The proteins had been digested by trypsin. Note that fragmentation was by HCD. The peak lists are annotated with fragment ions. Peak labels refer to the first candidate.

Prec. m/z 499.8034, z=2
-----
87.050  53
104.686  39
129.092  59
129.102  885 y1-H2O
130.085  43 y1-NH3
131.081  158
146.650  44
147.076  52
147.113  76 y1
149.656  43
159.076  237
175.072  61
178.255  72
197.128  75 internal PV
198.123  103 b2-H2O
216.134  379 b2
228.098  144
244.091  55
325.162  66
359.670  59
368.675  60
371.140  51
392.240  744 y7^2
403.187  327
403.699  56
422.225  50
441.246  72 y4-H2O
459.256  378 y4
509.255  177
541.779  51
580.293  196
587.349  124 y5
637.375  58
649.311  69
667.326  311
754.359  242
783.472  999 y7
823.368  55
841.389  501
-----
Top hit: SKPVKPTNK
Match probability: 0.98
Chemical formula: C44H79N13O13; Monoisotopic mass: 997.5920 Da; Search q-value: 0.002; Residues the ladder does not order: S1-K2, P3-V4, P6-N8
Another precursor seems to contribute: ASSSSASSSTK, 2+, precursor 500.23. Ions: 159.076: b2, 422.225: y4, 509.255: y5, 580.293: y6, 667.326: y7, 754.359: y8, 841.389: y9